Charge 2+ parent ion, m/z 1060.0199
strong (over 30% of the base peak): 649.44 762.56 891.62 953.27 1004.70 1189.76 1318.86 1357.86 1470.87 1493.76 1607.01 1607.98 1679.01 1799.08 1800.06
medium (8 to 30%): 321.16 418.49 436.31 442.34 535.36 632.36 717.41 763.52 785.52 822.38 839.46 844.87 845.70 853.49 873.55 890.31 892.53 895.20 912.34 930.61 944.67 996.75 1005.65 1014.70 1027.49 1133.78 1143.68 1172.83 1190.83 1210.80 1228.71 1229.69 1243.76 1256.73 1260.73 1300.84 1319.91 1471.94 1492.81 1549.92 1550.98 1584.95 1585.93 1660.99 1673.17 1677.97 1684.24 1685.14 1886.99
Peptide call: VDVQAGGC(pam)EGKLELNVDSSK (confidence 90%)
Modifications: propionamide on C8
Elemental formula: C87H147N25O34S
Error: -0.5 ppm
Share of listed intensity explained: 70%
Cleavages seen: 14 of 19
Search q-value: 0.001
Explained peaks:
953.27 → y18++
1607.01 → y15+
1189.76 → y11+
649.44 → y6+
762.56 → y7+
1004.70 → y9+
1357.86 → b13+
891.62 → y8+
1470.87 → b14+
1800.06 → b17+ isotope
1799.08 → b17+
1607.98 → y15+ isotope
1318.86 → y12+
1228.71 → b12+
1677.97 → y16+
535.36 → y5+
1584.95 → b15+
873.55 → y8-H2O+
1229.69 → b12+ isotope
1190.83 → y11+ isotope
436.31 → y4+
1210.80 → b12-H2O+
763.52 → y7+ isotope
1549.92 → y14+
1471.94 → b14+ isotope
1005.65 → y9+ isotope
1492.81 → y13+
1585.93 → b15+ isotope
632.36 → y6-NH3+
1550.98 → y14+ isotope
1660.99 → y16-NH3+
442.34 → b4+
892.53 → y8+ isotope
930.61 → b9+
1886.99 → y18-H2O+
1300.84 → y12-H2O+
1172.83 → y11-NH3+
1319.91 → y12+ isotope

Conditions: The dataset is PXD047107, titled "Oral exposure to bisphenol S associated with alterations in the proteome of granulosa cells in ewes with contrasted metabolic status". Source species: Ovis aries. Conditions of this sample: strain: Ile-de-France; material: granulosa cells from preovulatory follicles; fraction: gel band 1. The digestion used trypsin. Recorded on LTQ Orbitrap Velos. Fragments were measured at unit resolution, so match them within 0.5 m/z.